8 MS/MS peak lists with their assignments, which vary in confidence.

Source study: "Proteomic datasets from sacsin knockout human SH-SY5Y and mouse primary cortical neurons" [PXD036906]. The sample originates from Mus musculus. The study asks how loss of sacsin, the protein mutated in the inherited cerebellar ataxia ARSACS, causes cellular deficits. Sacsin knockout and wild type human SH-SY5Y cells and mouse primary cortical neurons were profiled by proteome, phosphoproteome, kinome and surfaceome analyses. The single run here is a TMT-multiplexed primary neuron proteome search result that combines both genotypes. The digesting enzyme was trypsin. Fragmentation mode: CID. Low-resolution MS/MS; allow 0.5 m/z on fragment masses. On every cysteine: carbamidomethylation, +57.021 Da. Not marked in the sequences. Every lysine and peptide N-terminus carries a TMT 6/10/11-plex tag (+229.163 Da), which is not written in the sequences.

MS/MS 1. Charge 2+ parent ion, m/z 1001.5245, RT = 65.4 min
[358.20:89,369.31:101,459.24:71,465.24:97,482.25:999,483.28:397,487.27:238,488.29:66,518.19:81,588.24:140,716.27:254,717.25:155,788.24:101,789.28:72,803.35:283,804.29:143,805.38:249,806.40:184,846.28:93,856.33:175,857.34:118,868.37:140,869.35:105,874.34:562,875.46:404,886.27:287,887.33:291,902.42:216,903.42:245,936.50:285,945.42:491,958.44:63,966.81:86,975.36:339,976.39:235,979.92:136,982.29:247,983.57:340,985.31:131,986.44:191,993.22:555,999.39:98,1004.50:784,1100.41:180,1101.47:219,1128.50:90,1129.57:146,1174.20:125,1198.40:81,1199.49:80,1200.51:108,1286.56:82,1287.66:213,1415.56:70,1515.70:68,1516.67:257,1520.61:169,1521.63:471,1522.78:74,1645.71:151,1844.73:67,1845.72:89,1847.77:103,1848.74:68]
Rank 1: QETQSAEPPPPEPPRI, probability 99%
Annotated peaks:
[358.20:89 [b1+],369.31:101 [unassigned],459.24:71 [a2+],465.24:97 [y4-NH3+],482.25:999 [y4+],483.28:397 [y4+ 13C],487.27:238 [b2+],488.29:66 [b2+ 13C],518.19:81 [unassigned],588.24:140 [b3+],716.27:254 [b4+],717.25:155 [b4+ 13C],788.24:101 [unassigned],789.28:72 [unassigned],803.35:283 [b5+],804.29:143 [b5+ 13C],805.38:249 [y7+],806.40:184 [unassigned],846.28:93 [unassigned],856.33:175 [b6-H2O+],857.34:118 [unassigned],868.37:140 [unassigned],869.35:105 [unassigned],874.34:562 [b6+],875.46:404 [b6+ 13C],886.27:287 [unassigned],887.33:291 [unassigned],902.42:216 [y8+],903.42:245 [unassigned],936.50:285 [unassigned],945.42:491 [unassigned],958.44:63 [unassigned],966.81:86 [unassigned],975.36:339 [a7+],976.39:235 [unassigned],979.92:136 [unassigned],982.29:247 [unassigned],983.57:340 [unassigned],985.31:131 [b7-H2O+],986.44:191 [b7-NH3+],993.22:555 [unassigned],999.39:98 [y9+],1004.50:784 [unassigned],1100.41:180 [b8+],1101.47:219 [unassigned],1128.50:90 [y10+],1129.57:146 [unassigned],1174.20:125 [unassigned],1198.40:81 [unassigned],1199.49:80 [unassigned],1200.51:108 [unassigned],1286.56:82 [y12+],1287.66:213 [unassigned],1415.56:70 [unassigned],1515.70:68 [y14+],1516.67:257 [unassigned],1520.61:169 [b12+],1521.63:471 [unassigned],1522.78:74 [unassigned],1645.71:151 [unassigned],1844.73:67 [unassigned],1845.72:89 [unassigned],1847.77:103 [unassigned],1848.74:68 [unassigned]]

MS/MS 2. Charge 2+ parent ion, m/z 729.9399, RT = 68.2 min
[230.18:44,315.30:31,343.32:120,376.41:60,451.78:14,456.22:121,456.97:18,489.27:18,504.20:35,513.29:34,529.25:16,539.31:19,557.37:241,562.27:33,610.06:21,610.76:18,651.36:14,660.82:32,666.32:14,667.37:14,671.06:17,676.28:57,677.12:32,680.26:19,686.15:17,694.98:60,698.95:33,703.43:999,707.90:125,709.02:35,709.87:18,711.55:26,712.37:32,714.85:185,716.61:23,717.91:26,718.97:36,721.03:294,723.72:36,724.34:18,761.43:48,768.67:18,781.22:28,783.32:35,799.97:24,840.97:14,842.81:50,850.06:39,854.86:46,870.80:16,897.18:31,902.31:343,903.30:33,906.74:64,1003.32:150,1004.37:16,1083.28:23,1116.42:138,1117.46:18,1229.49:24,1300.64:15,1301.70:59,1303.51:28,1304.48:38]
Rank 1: ILTPENWK, probability 98%
Annotated peaks:
[230.18:44 [unassigned],315.30:31 [a1+],343.32:120 [b1+],376.41:60 [y1+],451.78:14 [unassigned],456.22:121 [b2+],456.97:18 [unassigned],489.27:18 [unassigned],504.20:35 [unassigned],513.29:34 [unassigned],529.25:16 [unassigned],539.31:19 [unassigned],557.37:241 [b3+],562.27:33 [y2+],610.06:21 [unassigned],610.76:18 [unassigned],651.36:14 [unassigned],660.82:32 [unassigned],666.32:14 [unassigned],667.37:14 [unassigned],671.06:17 [unassigned],676.28:57 [y3+],677.12:32 [y3+ 13C],680.26:19 [unassigned],686.15:17 [unassigned],694.98:60 [unassigned],698.95:33 [unassigned],703.43:999 [unassigned],707.90:125 [unassigned],709.02:35 [unassigned],709.87:18 [unassigned],711.55:26 [unassigned],712.37:32 [unassigned],714.85:185 [unassigned],716.61:23 [unassigned],717.91:26 [unassigned],718.97:36 [unassigned],721.03:294 [parent-H2O++],723.72:36 [unassigned],724.34:18 [unassigned],761.43:48 [unassigned],768.67:18 [unassigned],781.22:28 [unassigned],783.32:35 [b5+],799.97:24 [unassigned],840.97:14 [unassigned],842.81:50 [unassigned],850.06:39 [unassigned],854.86:46 [unassigned],870.80:16 [unassigned],897.18:31 [unassigned],902.31:343 [y5+],903.30:33 [y5+ 13C],906.74:64 [unassigned],1003.32:150 [y6+],1004.37:16 [y6+ 13C],1083.28:23 [unassigned],1116.42:138 [y7+],1117.46:18 [y7+ 13C],1229.49:24 [unassigned],1300.64:15 [unassigned],1301.70:59 [unassigned],1303.51:28 [unassigned],1304.48:38 [unassigned]]

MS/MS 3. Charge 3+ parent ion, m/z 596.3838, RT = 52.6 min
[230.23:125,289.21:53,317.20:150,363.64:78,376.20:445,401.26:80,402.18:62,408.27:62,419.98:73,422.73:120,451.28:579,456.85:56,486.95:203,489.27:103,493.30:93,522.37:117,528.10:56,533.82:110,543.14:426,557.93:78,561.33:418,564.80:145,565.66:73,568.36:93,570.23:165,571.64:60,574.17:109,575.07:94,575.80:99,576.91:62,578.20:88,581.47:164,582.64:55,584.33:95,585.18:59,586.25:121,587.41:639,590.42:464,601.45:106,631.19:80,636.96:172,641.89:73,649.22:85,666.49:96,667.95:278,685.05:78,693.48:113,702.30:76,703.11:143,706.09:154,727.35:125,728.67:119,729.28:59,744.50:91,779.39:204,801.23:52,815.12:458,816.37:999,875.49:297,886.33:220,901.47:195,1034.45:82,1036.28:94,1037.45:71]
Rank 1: TALASAAAPAKK, probability 99%
Annotated peaks:
[230.23:125 [unassigned],289.21:53 [unassigned],317.20:150 [unassigned],363.64:78 [b6-H2O++],376.20:445 [y1+],401.26:80 [y8+++],402.18:62 [unassigned],408.27:62 [b7++],419.98:73 [unassigned],422.73:120 [unassigned],451.28:579 [y4++],456.85:56 [unassigned],486.95:203 [unassigned],489.27:103 [unassigned],493.30:93 [unassigned],522.37:117 [y6++],528.10:56 [unassigned],533.82:110 [unassigned],543.14:426 [unassigned],557.93:78 [y7++],561.33:418 [unassigned],564.80:145 [unassigned],565.66:73 [unassigned],568.36:93 [unassigned],570.23:165 [unassigned],571.64:60 [unassigned],574.17:109 [unassigned],575.07:94 [unassigned],575.80:99 [unassigned],576.91:62 [unassigned],578.20:88 [unassigned],581.47:164 [unassigned],582.64:55 [unassigned],584.33:95 [unassigned],585.18:59 [unassigned],586.25:121 [b4+],587.41:639 [unassigned],590.42:464 [parent-H2O+++],601.45:106 [y8++],631.19:80 [unassigned],636.96:172 [y9++],641.89:73 [unassigned],649.22:85 [unassigned],666.49:96 [unassigned],667.95:278 [unassigned],685.05:78 [unassigned],693.48:113 [y10++],702.30:76 [unassigned],703.11:143 [unassigned],706.09:154 [unassigned],727.35:125 [unassigned],728.67:119 [unassigned],729.28:59 [unassigned],744.50:91 [b6+],779.39:204 [unassigned],801.23:52 [unassigned],815.12:458 [b7+],816.37:999 [unassigned],875.49:297 [unassigned],886.33:220 [b8+],901.47:195 [y4+],1034.45:82 [unassigned],1036.28:94 [unassigned],1037.45:71 [unassigned]]

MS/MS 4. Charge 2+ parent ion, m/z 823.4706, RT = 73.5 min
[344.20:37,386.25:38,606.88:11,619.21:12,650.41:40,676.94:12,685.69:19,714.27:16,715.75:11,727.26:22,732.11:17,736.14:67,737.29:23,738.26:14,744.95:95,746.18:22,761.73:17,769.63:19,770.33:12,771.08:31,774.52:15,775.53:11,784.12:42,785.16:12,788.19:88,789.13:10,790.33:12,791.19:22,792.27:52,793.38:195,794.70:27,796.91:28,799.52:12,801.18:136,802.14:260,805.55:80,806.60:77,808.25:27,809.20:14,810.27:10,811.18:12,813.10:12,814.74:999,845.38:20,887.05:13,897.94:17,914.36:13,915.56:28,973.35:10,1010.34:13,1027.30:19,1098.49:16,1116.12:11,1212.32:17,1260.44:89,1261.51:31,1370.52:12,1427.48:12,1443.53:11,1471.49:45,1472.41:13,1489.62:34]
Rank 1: RWTQLLANSATR, probability 99%
Annotated peaks:
[344.20:37 [unassigned],386.25:38 [b1+],606.88:11 [unassigned],619.21:12 [unassigned],650.41:40 [b9++],676.94:12 [unassigned],685.69:19 [unassigned],714.27:16 [unassigned],715.75:11 [unassigned],727.26:22 [unassigned],732.11:17 [unassigned],736.14:67 [unassigned],737.29:23 [unassigned],738.26:14 [unassigned],744.95:95 [unassigned],746.18:22 [unassigned],761.73:17 [unassigned],769.63:19 [unassigned],770.33:12 [unassigned],771.08:31 [unassigned],774.52:15 [unassigned],775.53:11 [unassigned],784.12:42 [b4-NH3+],785.16:12 [b4-NH3+ 13C],788.19:88 [unassigned],789.13:10 [unassigned],790.33:12 [unassigned],791.19:22 [unassigned],792.27:52 [unassigned],793.38:195 [unassigned],794.70:27 [unassigned],796.91:28 [unassigned],799.52:12 [unassigned],801.18:136 [b4+],802.14:260 [unassigned],805.55:80 [unassigned],806.60:77 [unassigned],808.25:27 [unassigned],809.20:14 [unassigned],810.27:10 [unassigned],811.18:12 [unassigned],813.10:12 [unassigned],814.74:999 [parent-H2O++],845.38:20 [unassigned],887.05:13 [unassigned],897.94:17 [unassigned],914.36:13 [unassigned],915.56:28 [unassigned],973.35:10 [unassigned],1010.34:13 [unassigned],1027.30:19 [unassigned],1098.49:16 [unassigned],1116.12:11 [unassigned],1212.32:17 [unassigned],1260.44:89 [y11+],1261.51:31 [y11+ 13C],1370.52:12 [unassigned],1427.48:12 [unassigned],1443.53:11 [unassigned],1471.49:45 [b11+],1472.41:13 [b11+ 13C],1489.62:34 [unassigned]]

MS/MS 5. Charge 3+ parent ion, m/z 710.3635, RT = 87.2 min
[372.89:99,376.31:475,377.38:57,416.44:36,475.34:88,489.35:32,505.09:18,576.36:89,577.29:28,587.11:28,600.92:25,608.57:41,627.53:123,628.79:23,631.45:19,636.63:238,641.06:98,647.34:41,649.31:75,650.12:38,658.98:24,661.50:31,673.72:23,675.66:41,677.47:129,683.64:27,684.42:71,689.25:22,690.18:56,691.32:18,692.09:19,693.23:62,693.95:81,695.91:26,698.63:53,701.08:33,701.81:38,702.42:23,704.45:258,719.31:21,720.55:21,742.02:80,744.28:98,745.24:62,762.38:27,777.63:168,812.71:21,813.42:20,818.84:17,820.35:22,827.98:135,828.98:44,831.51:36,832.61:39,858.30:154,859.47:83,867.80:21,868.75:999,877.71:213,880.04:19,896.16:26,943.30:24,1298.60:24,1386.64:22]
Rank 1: STS[Phospho]IDTGPTESPASLK, probability 35%; else STSIDT[Phospho]GPTESPASLK, probability 25%; else ST[Phospho]SIDTGPTESPASLK, probability 20%; else S[Phospho]TSIDTGPTESPASLK, probability 15%
The doubt is over which residue is modified.
Annotated peaks under the best match:
[372.89:99 [y5++],376.31:475 [y1+],377.38:57 [y1+ 13C],416.44:36 [y6++],475.34:88 [unassigned],489.35:32 [y2+],505.09:18 [unassigned],576.36:89 [y3+],577.29:28 [y3+ 13C],587.11:28 [unassigned],600.92:25 [b10-H3PO4++],608.57:41 [y10++],627.53:123 [unassigned],628.79:23 [unassigned],631.45:19 [unassigned],636.63:238 [unassigned],641.06:98 [b10-H2O++],647.34:41 [y4+],649.31:75 [unassigned],650.12:38 [unassigned],658.98:24 [y11++],661.50:31 [unassigned],673.72:23 [unassigned],675.66:41 [unassigned],677.47:129 [unassigned],683.64:27 [unassigned],684.42:71 [unassigned],689.25:22 [unassigned],690.18:56 [unassigned],691.32:18 [unassigned],692.09:19 [unassigned],693.23:62 [unassigned],693.95:81 [unassigned],695.91:26 [unassigned],698.63:53 [unassigned],701.08:33 [unassigned],701.81:38 [unassigned],702.42:23 [unassigned],704.45:258 [parent-H2O+++],719.31:21 [unassigned],720.55:21 [unassigned],742.02:80 [b12++],744.28:98 [y5+],745.24:62 [unassigned],762.38:27 [unassigned],777.63:168 [b13++],812.71:21 [unassigned],813.42:20 [unassigned],818.84:17 [unassigned],820.35:22 [unassigned],827.98:135 [unassigned],828.98:44 [unassigned],831.51:36 [y6+],832.61:39 [unassigned],858.30:154 [y15-H3PO4++],859.47:83 [unassigned],867.80:21 [unassigned],868.75:999 [b15-H2O++],877.71:213 [b15++],880.04:19 [unassigned],896.16:26 [unassigned],943.30:24 [unassigned],1298.60:24 [b10+],1386.64:22 [unassigned]]

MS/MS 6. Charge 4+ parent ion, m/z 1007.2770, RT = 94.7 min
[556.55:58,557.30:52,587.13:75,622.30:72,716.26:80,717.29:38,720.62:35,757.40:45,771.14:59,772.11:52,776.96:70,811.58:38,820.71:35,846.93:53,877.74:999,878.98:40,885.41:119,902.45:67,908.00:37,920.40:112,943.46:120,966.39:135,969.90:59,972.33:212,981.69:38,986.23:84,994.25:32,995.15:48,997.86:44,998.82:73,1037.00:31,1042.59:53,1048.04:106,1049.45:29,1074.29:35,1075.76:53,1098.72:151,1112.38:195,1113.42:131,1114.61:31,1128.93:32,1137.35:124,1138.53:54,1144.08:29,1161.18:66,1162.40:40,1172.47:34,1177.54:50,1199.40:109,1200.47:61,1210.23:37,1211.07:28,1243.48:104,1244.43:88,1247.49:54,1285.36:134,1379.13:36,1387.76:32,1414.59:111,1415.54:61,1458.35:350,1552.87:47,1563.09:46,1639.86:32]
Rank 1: ETLLAQPVEWKPSGTEQCQDASPLSVEGELLR, probability 99%
Annotated peaks:
[556.55:58 [unassigned],557.30:52 [unassigned],587.13:75 [y5+],622.30:72 [unassigned],716.26:80 [y6+],717.29:38 [y6+ 13C],720.62:35 [unassigned],757.40:45 [unassigned],771.14:59 [unassigned],772.11:52 [unassigned],776.96:70 [unassigned],811.58:38 [unassigned],820.71:35 [unassigned],846.93:53 [unassigned],877.74:999 [b11++ or y22+++],878.98:40 [unassigned],885.41:119 [b6+],902.45:67 [y8+],908.00:37 [unassigned],920.40:112 [unassigned],943.46:120 [unassigned],966.39:135 [y17++],969.90:59 [unassigned],972.33:212 [unassigned],981.69:38 [unassigned],986.23:84 [unassigned],994.25:32 [unassigned],995.15:48 [unassigned],997.86:44 [unassigned],998.82:73 [unassigned],1037.00:31 [unassigned],1042.59:53 [unassigned],1048.04:106 [y26+++],1049.45:29 [unassigned],1074.29:35 [unassigned],1075.76:53 [unassigned],1098.72:151 [unassigned],1112.38:195 [y10+],1113.42:131 [y10+ 13C],1114.61:31 [unassigned],1128.93:32 [unassigned],1137.35:124 [y21++],1138.53:54 [unassigned],1144.08:29 [unassigned],1161.18:66 [unassigned],1162.40:40 [unassigned],1172.47:34 [unassigned],1177.54:50 [unassigned],1199.40:109 [y11+],1200.47:61 [y11+ 13C],1210.23:37 [unassigned],1211.07:28 [unassigned],1243.48:104 [unassigned],1244.43:88 [unassigned],1247.49:54 [unassigned],1285.36:134 [unassigned],1379.13:36 [unassigned],1387.76:32 [unassigned],1414.59:111 [b21++],1415.54:61 [unassigned],1458.35:350 [unassigned],1552.87:47 [unassigned],1563.09:46 [unassigned],1639.86:32 [unassigned]]

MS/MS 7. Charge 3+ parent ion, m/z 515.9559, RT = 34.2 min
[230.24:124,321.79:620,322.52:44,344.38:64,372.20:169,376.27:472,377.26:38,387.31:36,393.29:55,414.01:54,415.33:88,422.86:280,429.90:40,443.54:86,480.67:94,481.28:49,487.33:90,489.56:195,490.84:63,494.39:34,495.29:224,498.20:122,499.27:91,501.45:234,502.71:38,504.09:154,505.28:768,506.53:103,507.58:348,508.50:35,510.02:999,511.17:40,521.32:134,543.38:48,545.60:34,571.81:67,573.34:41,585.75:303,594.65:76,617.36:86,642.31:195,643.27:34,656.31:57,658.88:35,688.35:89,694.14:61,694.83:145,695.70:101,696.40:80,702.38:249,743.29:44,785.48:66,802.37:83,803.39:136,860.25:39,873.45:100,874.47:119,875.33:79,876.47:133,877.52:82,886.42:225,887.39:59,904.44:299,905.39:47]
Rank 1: ELTETTHEK, probability 99%
Annotated peaks:
[230.24:124 [unassigned],321.79:620 [y3++],322.52:44 [unassigned],344.38:64 [unassigned],372.20:169 [y4++],376.27:472 [y1+],377.26:38 [y1+ 13C],387.31:36 [unassigned],393.29:55 [unassigned],414.01:54 [unassigned],415.33:88 [unassigned],422.86:280 [y5++],429.90:40 [unassigned],443.54:86 [unassigned],480.67:94 [unassigned],481.28:49 [unassigned],487.33:90 [y6++ or y2-H2O+],489.56:195 [unassigned],490.84:63 [unassigned],494.39:34 [unassigned],495.29:224 [unassigned],498.20:122 [unassigned],499.27:91 [unassigned],501.45:234 [unassigned],502.71:38 [unassigned],504.09:154 [unassigned],505.28:768 [y2+],506.53:103 [unassigned],507.58:348 [unassigned],508.50:35 [unassigned],510.02:999 [parent-H2O+++],511.17:40 [unassigned],521.32:134 [b7++],543.38:48 [unassigned],545.60:34 [unassigned],571.81:67 [unassigned],573.34:41 [b3+],585.75:303 [b8++],594.65:76 [unassigned],617.36:86 [unassigned],642.31:195 [y3+],643.27:34 [y3+ 13C],656.31:57 [unassigned],658.88:35 [unassigned],688.35:89 [unassigned],694.14:61 [unassigned],694.83:145 [unassigned],695.70:101 [unassigned],696.40:80 [unassigned],702.38:249 [b4+],743.29:44 [unassigned],785.48:66 [unassigned],802.37:83 [unassigned],803.39:136 [b5+],860.25:39 [unassigned],873.45:100 [unassigned],874.47:119 [unassigned],875.33:79 [unassigned],876.47:133 [unassigned],877.52:82 [unassigned],886.42:225 [b6-H2O+],887.39:59 [b6-H2O+ 13C],904.44:299 [b6+],905.39:47 [b6+ 13C]]

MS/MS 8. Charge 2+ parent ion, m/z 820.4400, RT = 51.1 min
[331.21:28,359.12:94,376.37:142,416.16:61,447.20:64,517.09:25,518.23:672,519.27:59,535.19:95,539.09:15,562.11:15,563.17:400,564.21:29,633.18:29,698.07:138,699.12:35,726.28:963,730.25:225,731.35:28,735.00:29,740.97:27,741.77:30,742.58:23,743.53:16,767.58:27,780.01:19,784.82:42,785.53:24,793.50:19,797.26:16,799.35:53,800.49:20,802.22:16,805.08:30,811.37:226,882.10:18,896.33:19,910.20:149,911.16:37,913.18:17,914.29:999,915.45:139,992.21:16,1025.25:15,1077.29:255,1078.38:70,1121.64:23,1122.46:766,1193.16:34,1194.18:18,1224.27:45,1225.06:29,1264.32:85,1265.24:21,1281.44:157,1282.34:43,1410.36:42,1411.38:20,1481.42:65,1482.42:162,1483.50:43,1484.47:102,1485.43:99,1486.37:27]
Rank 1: EGFYPSPDAAK, probability 99%
Annotated peaks:
[331.21:28 [a1+],359.12:94 [b1+],376.37:142 [y1+],416.16:61 [b2+],447.20:64 [y2+],517.09:25 [unassigned],518.23:672 [y3+],519.27:59 [y3+ 13C],535.19:95 [a3+],539.09:15 [unassigned],562.11:15 [unassigned],563.17:400 [b3+],564.21:29 [b3+ 13C],633.18:29 [y4+],698.07:138 [a4+],699.12:35 [unassigned],726.28:963 [b4+],730.25:225 [y5+],731.35:28 [y5+ 13C],735.00:29 [unassigned],740.97:27 [unassigned],741.77:30 [unassigned],742.58:23 [unassigned],743.53:16 [unassigned],767.58:27 [unassigned],780.01:19 [unassigned],784.82:42 [unassigned],785.53:24 [unassigned],793.50:19 [unassigned],797.26:16 [unassigned],799.35:53 [y6-H2O+],800.49:20 [y6-H2O+ 13C],802.22:16 [unassigned],805.08:30 [unassigned],811.37:226 [parent-H2O++],882.10:18 [unassigned],896.33:19 [unassigned],910.20:149 [b6+],911.16:37 [b6+ 13C],913.18:17 [unassigned],914.29:999 [y7+],915.45:139 [y7+ 13C],992.21:16 [unassigned],1025.25:15 [unassigned],1077.29:255 [y8+],1078.38:70 [y8+ 13C],1121.64:23 [unassigned],1122.46:766 [b8+],1193.16:34 [unassigned],1194.18:18 [unassigned],1224.27:45 [unassigned],1225.06:29 [unassigned],1264.32:85 [b10+],1265.24:21 [b10+ 13C],1281.44:157 [y10+],1282.34:43 [y10+ 13C],1410.36:42 [unassigned],1411.38:20 [unassigned],1481.42:65 [unassigned],1482.42:162 [unassigned],1483.50:43 [unassigned],1484.47:102 [unassigned],1485.43:99 [unassigned],1486.37:27 [unassigned]]